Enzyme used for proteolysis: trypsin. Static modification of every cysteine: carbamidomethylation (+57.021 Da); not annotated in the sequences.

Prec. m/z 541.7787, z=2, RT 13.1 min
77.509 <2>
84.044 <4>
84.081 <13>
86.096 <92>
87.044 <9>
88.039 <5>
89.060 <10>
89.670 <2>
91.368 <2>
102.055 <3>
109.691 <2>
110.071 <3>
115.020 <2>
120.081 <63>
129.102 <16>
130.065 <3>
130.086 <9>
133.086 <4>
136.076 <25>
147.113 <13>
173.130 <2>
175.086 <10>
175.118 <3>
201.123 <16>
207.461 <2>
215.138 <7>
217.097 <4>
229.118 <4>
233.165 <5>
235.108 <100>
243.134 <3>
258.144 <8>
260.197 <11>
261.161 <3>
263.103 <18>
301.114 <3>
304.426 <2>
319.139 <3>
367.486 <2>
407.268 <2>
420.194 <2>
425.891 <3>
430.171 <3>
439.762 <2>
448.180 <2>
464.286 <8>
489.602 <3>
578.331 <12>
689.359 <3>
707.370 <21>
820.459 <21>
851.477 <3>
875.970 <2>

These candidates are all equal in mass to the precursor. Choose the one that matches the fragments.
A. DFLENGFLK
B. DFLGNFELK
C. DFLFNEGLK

Selected: A, DFLENGFLK. Matched fragment ions of the b and y series: 8 for A, 5 for B and 5 for C.

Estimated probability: 0.99
What each peak is:
  235.108 a2
  86.096 immonium L/I
  120.081 immonium F
  707.370 y6
  820.459 y7
  263.103 b2
  129.102 y1-H2O
  84.081 immonium K-NH3
  147.113 y1
  578.331 y5
  260.197 y2
  130.086 y1-NH3
  464.286 y4
  215.138 int. LE-CO
  233.165 int. FL-CO
  88.039 a1
  84.044 immonium E-H2O
  301.114 int. ENG
  261.161 int. FL
  243.134 int. LE
  319.139 int. NGF
  102.055 immonium E
  689.359 y6-H2O
  407.268 y3
  448.180 int. ENGF